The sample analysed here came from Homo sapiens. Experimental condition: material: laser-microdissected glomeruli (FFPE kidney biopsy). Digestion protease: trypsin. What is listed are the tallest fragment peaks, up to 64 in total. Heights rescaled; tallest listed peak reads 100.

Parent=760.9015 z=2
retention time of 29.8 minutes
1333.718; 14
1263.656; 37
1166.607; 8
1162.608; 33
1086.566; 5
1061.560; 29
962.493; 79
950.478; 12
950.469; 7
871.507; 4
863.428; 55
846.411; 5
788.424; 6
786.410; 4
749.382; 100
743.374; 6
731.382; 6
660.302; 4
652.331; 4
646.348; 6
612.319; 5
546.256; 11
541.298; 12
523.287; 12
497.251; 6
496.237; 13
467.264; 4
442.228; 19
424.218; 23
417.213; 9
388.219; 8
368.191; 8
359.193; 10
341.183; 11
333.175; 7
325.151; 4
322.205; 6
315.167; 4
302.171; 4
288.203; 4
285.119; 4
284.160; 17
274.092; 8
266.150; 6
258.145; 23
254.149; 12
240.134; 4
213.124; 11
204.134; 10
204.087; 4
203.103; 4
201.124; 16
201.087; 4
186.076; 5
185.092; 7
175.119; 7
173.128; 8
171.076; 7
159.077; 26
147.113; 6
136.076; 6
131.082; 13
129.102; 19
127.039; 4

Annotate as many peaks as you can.
129.102 -> y1-H2O; 131.082 -> a2; 136.076 -> immonium Y; 147.113 -> y1; 159.077 -> b2; 173.128 -> internal VT-CO; 185.092 -> internal TT-H2O; 201.124 -> internal VT; 203.103 -> internal TT; 204.134 -> y2; 240.134 -> b3-H2O; 254.149 -> internal PK[Formyl]; 258.145 -> b3; 284.160 -> internal VTT-H2O; 302.171 -> internal VTT; 315.167 -> y3-H2O; 333.175 -> y3; 341.183 -> b4-H2O; 359.193 -> b4; 368.191 -> internal NPK[Formyl]; 417.213 -> internal PK[Formyl]Y; 442.228 -> b5-H2O; 467.264 -> internal VNPK[Formyl]; 496.237 -> y4; 541.298 -> b6-H2O; 546.256 -> internal PK[Formyl]YE; 652.331 -> y5; 749.382 -> y6; 863.428 -> y7; 962.493 -> y8; 1061.560 -> y9; 1162.608 -> y10; 1263.656 -> y11

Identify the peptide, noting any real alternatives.
SAVTTVVNPK[Formyl]YEGK (strong, 90%)